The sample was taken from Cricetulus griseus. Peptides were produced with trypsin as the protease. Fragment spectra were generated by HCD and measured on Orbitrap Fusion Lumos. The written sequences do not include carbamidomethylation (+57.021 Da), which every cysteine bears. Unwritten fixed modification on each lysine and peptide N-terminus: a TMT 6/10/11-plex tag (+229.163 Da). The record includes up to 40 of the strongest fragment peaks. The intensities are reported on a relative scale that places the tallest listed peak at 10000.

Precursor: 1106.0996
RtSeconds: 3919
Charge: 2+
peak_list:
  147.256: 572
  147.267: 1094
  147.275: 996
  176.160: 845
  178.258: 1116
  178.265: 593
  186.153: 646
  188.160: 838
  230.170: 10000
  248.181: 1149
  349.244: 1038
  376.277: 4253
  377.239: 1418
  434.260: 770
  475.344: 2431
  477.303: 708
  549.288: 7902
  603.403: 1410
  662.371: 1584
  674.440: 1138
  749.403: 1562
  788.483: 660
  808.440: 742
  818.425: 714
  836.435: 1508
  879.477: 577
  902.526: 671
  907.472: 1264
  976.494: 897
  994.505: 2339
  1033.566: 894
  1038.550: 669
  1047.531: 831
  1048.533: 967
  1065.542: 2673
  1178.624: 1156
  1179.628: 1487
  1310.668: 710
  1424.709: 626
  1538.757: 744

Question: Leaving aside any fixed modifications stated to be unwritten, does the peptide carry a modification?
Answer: No.

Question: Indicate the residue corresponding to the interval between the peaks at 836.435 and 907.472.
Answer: gap=71.037; residue=alanine (A); residue mass=71.037

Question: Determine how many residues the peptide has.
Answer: It has 17 residues.

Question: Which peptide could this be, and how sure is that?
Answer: {"FGDLSSASAIMNNAQVK": "near certain"}

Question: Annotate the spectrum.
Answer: 230.170 (tag ion); 349.244 (a1); 376.277 (y1); 377.239 (b1); 434.260 (b2); 475.344 (y2); 549.288 (b3); 603.403 (y3); 662.371 (b4); 674.440 (y4); 749.403 (b5); 788.483 (y5); 808.440 (a6); 818.425 (b6-H2O); 836.435 (b6); 879.477 (a7); 902.526 (y6); 907.472 (b7); 976.494 (b8-H2O); 994.505 (b8); 1033.566 (y7); 1047.531 (b9-H2O); 1048.533 (b9-H2O M+1); 1065.542 (b9); 1178.624 (b10); 1179.628 (b10 M+1)

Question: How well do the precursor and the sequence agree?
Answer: Taking 1106.0958 as the calculated m/z, the error equals +3.4 ppm.

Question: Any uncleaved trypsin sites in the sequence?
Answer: There are none.